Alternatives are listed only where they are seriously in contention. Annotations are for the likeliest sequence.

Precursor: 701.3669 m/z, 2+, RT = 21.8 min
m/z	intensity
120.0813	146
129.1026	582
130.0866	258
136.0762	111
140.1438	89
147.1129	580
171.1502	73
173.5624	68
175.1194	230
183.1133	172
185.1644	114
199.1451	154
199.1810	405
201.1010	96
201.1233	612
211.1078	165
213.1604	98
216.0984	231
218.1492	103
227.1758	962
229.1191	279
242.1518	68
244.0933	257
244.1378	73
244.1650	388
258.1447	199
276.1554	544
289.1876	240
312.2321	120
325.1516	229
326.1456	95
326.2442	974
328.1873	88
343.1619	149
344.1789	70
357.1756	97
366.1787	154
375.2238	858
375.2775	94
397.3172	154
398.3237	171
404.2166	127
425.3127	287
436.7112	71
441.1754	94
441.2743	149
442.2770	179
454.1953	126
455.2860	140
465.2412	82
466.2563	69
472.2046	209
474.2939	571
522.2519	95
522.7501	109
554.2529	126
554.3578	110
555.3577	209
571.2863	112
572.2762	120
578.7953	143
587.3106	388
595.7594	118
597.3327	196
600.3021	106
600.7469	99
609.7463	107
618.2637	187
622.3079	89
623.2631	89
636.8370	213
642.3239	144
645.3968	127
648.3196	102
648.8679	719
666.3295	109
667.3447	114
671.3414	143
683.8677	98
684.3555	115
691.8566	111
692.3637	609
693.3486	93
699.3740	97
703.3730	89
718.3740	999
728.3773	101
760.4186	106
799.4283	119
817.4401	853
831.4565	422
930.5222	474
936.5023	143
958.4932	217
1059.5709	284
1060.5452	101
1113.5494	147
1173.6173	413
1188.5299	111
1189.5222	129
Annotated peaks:
- 147.1129: y(1) +K
- 218.1492: y(2) +A
- 289.1876: y(3) +A
- 404.2166: y(4) +D
- 645.3968: y(6) +KL
- 760.4186: y(7) +D
- 817.4401: y(8) +G
- 930.5222: y(9) +L
- 1059.5709: y(10) +E
- 1173.6173: y(11) +N
- 587.3106: y(11)++
- 636.8370: y(12)++ +V
- 229.1191: b(2) +EV
- 343.1619: b(3) +N
- 472.2046: b(4) +E
- 1113.5494: b(10)
- 129.1026: y(1)-H2O
- 130.0866: y(1)-NH3
- 799.4283: y(8)-H2O
- 578.7953: y(11)-NH3++
- 211.1078: b(2)-H2O
- 325.1516: b(3)-H2O
- 454.1953: b(4)-H2O
- 201.1233: a(2)
- 692.3637: parent-H2O++
- 357.1756: internal NEL
First choice: EVNELGDKLDAAK, very high, 99%
Modified residues: none | Intensity explained: 34% | Backbone bonds with an ion: 11 of 12 | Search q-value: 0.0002

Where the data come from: enzyme=trypsin. The fragmentation method was HCD, and the measurements were made on LTQ Orbitrap Elite.